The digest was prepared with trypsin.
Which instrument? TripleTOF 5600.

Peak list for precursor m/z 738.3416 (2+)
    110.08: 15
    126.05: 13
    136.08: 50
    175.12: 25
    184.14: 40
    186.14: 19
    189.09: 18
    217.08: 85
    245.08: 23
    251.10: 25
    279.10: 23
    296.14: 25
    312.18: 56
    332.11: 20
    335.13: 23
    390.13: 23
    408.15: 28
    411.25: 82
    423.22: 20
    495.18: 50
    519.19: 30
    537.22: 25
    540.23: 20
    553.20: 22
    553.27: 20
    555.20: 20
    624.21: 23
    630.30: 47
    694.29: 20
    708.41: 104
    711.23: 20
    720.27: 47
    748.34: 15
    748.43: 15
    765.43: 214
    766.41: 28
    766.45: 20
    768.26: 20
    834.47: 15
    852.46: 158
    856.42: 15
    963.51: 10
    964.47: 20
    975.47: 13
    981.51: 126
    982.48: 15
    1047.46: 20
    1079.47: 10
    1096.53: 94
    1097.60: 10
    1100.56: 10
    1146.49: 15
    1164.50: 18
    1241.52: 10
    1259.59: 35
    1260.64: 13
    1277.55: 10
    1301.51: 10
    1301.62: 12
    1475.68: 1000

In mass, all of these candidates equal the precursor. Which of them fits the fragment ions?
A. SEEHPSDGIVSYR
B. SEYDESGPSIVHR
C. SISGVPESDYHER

Option B, SEYDESGPSIVHR. Count of matched b and y ions: 4 for A, 15 for B and 1 for C.

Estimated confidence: 0.99
Interpreted peaks: y1 175.12, y2 312.18, y3 411.25, y6 708.41, y7 765.43, y8 852.46, y9 981.51, y10 1096.53, y11 1259.59, y11^2 630.30, b2 217.08, b4 495.18, b5 624.21, b7 768.26, b11 1164.50, y8-H2O 834.47, y9-H2O 963.51, y9-NH3 964.47, b11-H2O 1146.49, a2 189.09, p 1475.68, internal YD-CO 251.10, internal YD 279.10